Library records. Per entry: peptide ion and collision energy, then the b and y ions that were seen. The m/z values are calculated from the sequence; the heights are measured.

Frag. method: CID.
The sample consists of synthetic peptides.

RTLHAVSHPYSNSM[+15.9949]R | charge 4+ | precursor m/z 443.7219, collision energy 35
• 1094.468 | 1 [y9]
• 1007.436 | 2 [y8]
• 999.548 | 1 [b9]
• 902.495 | 6 [b8]
• 870.377 | 136 [y7]
• 808.386 | 4 [y14++]
• 773.325 | 141 [y6]
• 765.437 | 395 [b7]
• 757.862 | 6 [y13++]
• 725.863 | 17 [b13++]
• 701.320 | 12 [y12++]
• 682.347 | 25 [b12++]
• 678.405 | 775 [b6]
• 632.791 | 999 [y11++]
• 625.325 | 33 [b11++]
• 610.261 | 941 [y5]
• 597.272 | 223 [y10++]
• 581.809 | 14 [b10++]
• 579.336 | 133 [b5]
• 547.738 | 206 [y9++]
• 539.260 | 33 [y14+++]
• 533.256 | 36 [b14+++]
• 523.229 | 138 [y4]
• 508.299 | 314 [b4]
• 505.577 | 20 [y13+++]
• 504.222 | 70 [y8++]
• 500.278 | 22 [b9++]
• 484.244 | 27 [b13+++]
• 455.234 | 24 [b12+++]
• 451.751 | 722 [b8++]
• 417.219 | 147 [b11+++]
• 409.186 | 108 [y3]
• 398.517 | 19 [y10+++]
• 388.209 | 7 [b10+++]
• 387.166 | 35 [y6++]
• 383.222 | 123 [b7++]
• 371.240 | 462 [b3]
• 365.494 | 12 [y9+++]
• 339.706 | 122 [b6++]
• 336.484 | 72 [y8+++]
• 322.154 | 19 [y2]
• 262.118 | 40 [y4++]
• 258.156 | 37 [b2]
• 254.653 | 706 [b4++]
• 205.097 | 3 [y3++]
• 186.124 | 2 [b3++]
• 175.119 | 31 [y1]
• 170.105 | 1 [b4+++]
• 161.581 | 1 [y2++]
• 129.582 | 7 [b2++]

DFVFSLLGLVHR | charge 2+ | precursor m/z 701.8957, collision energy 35
• 1228.672 | 104 [b11]
• 1140.689 | 40 [y10]
• 1091.614 | 62 [b10]
• 1041.620 | 362 [y9]
• 992.545 | 76 [b9]
• 894.552 | 405 [y8]
• 879.461 | 81 [b8]
• 822.440 | 147 [b7]
• 807.520 | 188 [y7]
• 709.356 | 56 [b6]
• 694.436 | 503 [y6]
• 644.382 | 137 [y11++]
• 614.840 | 3 [b11++]
• 596.271 | 54 [b5]
• 581.352 | 999 [y5]
• 570.848 | 181 [y10++]
• 524.330 | 165 [y4]
• 521.314 | 214 [y9++]
• 509.239 | 43 [b4]
• 447.780 | 28 [y8++]
• 411.246 | 248 [y3]
• 404.264 | 13 [y7++]
• 362.171 | 185 [b3]
• 312.178 | 131 [y2]
• 263.103 | 172 [b2]

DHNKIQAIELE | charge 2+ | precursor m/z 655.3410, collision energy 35
• 1194.648 | 3 [y10]
• 1162.621 | 52 [b10]
• 1057.589 | 166 [y9]
• 1049.537 | 305 [b9]
• 943.546 | 63 [y8]
• 920.495 | 748 [b8]
• 815.451 | 34 [y7]
• 807.411 | 224 [b7]
• 736.374 | 245 [b6]
• 702.367 | 91 [y6]
• 608.315 | 119 [b5]
• 597.828 | 201 [y10++]
• 581.814 | 999 [b10++]
• 574.308 | 117 [y5]
• 529.298 | 18 [y9++]
• 525.272 | 515 [b9++]
• 503.271 | 85 [y4]
• 495.231 | 75 [b4]
• 472.277 | 14 [y8++]
• 460.751 | 157 [b8++]
• 404.209 | 34 [b7++]
• 390.187 | 106 [y3]
• 368.690 | 16 [b6++]
• 367.136 | 31 [b3]
• 261.145 | 204 [y2]
• 253.093 | 100 [b2]

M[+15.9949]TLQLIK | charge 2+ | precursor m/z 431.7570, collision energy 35
• 716.401 | 926 [b6]
• 715.471 | 223 [y6]
• 614.424 | 999 [y5]
• 603.317 | 229 [b5]
• 501.340 | 415 [y4]
• 490.233 | 96 [b4]
• 373.281 | 250 [y3]
• 362.174 | 169 [b3]
• 358.239 | 18 [y6++]
• 307.715 | 35 [y5++]
• 260.197 | 337 [y2]
• 251.173 | 22 [y4++]
• 249.090 | 543 [b2]
• 147.113 | 653 [y1]

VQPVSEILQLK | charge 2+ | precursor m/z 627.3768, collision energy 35
• 1154.678 | 1 [y10]
• 1107.641 | 10 [b10]
• 1026.619 | 999 [y9]
• 994.557 | 15 [b9]
• 929.567 | 8 [y8]
• 866.498 | 28 [b8]
• 830.498 | 49 [y7]
• 753.414 | 15 [b7]
• 743.466 | 16 [y6]
• 640.330 | 5 [b6]
• 614.424 | 14 [y5]
• 577.843 | 14 [y10++]
• 513.813 | 425 [y9++]
• 511.287 | 7 [b5]
• 501.340 | 19 [y4]
• 465.287 | 1 [y8++]
• 424.255 | 13 [b4]
• 388.255 | 18 [y3]
• 372.237 | 1 [y6++]
• 325.187 | 3 [b3]
• 260.197 | 9 [y2]
• 228.134 | 157 [b2]

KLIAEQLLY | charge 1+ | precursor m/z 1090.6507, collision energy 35
• 962.556 | 6 [y8]
• 909.577 | 999 [b8]
• 849.472 | 4 [y7]
• 796.493 | 417 [b7]
• 736.388 | 12 [y6]
• 683.409 | 104 [b6]
• 665.350 | 37 [y5]
• 555.350 | 184 [b5]
• 536.308 | 8 [y4]
• 426.307 | 23 [b4]
• 408.249 | 5 [y3]
• 355.270 | 28 [b3]

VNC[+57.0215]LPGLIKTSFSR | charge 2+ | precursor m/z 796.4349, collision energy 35
• 1417.751 | 18 [b13]
• 1378.751 | 29 [y12]
• 1330.719 | 6 [b12]
• 1218.720 | 62 [y11]
• 1183.650 | 6 [b11]
• 1105.636 | 999 [y10]
• 1096.618 | 24 [b10]
• 1008.584 | 69 [y9]
• 995.571 | 7 [b9]
• 951.562 | 26 [y8]
• 867.476 | 39 [b8]
• 838.478 | 129 [y7]
• 754.392 | 69 [b7]
• 746.901 | 68 [y13++]
• 725.394 | 162 [y6]
• 709.379 | 12 [b13++]
• 689.879 | 163 [y12++]
• 641.308 | 16 [b6]
• 609.864 | 62 [y11++]
• 597.299 | 115 [y5]
• 592.329 | 16 [b11++]
• 584.286 | 7 [b5]
• 553.322 | 115 [y10++]
• 498.289 | 10 [b9++]
• 496.251 | 47 [y4]
• 487.233 | 44 [b4]
• 476.285 | 6 [y8++]
• 419.743 | 5 [y7++]
• 409.219 | 20 [y3]
• 374.149 | 168 [b3]
• 262.151 | 10 [y2]

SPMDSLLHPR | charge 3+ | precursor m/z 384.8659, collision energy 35
• 978.471 | 1 [b9]
• 968.498 | 1 [y8]
• 837.458 | 13 [y7]
• 744.360 | 17 [b7]
• 722.431 | 19 [y6]
• 635.399 | 11 [y5]
• 631.276 | 33 [b6]
• 533.279 | 150 [y9++]
• 522.315 | 75 [y4]
• 518.192 | 13 [b5]
• 489.739 | 7 [b9++]
• 484.753 | 999 [y8++]
• 441.213 | 97 [b8++]
• 431.159 | 39 [b4]
• 419.233 | 399 [y7++]
• 409.231 | 159 [y3]
• 361.719 | 215 [y6++]
• 318.203 | 19 [y5++]
• 316.133 | 24 [b3]
• 272.172 | 234 [y2]
• 261.661 | 31 [y4++]
• 205.119 | 52 [y3++]
• 185.092 | 131 [b2]
• 175.119 | 21 [y1]
• 136.589 | 1 [y2++]